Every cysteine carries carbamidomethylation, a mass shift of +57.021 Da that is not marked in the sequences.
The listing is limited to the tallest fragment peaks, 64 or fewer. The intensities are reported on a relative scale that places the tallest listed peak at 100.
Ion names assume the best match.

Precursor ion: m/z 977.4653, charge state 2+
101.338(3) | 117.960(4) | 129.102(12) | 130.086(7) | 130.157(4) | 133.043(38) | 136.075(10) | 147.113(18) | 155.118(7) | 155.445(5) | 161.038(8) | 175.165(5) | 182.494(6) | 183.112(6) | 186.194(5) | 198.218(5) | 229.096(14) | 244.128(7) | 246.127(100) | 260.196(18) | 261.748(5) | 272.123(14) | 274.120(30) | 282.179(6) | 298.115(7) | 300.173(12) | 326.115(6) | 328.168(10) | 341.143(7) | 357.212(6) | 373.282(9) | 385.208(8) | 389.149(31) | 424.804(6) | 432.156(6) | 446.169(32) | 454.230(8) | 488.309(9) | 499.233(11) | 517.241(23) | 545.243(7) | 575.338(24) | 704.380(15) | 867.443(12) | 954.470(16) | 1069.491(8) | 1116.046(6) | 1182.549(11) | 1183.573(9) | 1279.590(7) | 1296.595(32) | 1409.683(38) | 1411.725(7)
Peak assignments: 129.102 -> y1-18; 130.086 -> y1-17; 133.043 -> a1; 136.075 -> imm(Y); 147.113 -> y1; 246.127 -> a2; 260.196 -> y2; 272.123 -> int. DGV; 274.120 -> b2; 373.282 -> y3; 385.208 -> int. LDGV; 389.149 -> b3; 446.169 -> b4; 488.309 -> y4; 517.241 -> a5; 545.243 -> b5; 575.338 -> y5; 704.380 -> y6; 867.443 -> y7; 954.470 -> y8; 1182.549 -> y10; 1279.590 -> y11-17; 1296.595 -> y11; 1409.683 -> y12
Rank 1: CLDGVLNNNSYESDILK
Estimated confidence: confident
Could also be: none
Mods: only the fixed ones; Calculated monoisotopic mass: 1952.9150 Da; Error: +0.6 ppm; Matched intensity: 73%; Cleavages seen: 14 of 16; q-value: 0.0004; Stretches of unproven order: C1-L2

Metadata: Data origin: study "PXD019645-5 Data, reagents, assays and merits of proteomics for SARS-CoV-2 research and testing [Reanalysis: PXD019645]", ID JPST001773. Proteins were subjected to digestion with trypsin. Measured on Orbitrap Fusion Lumos.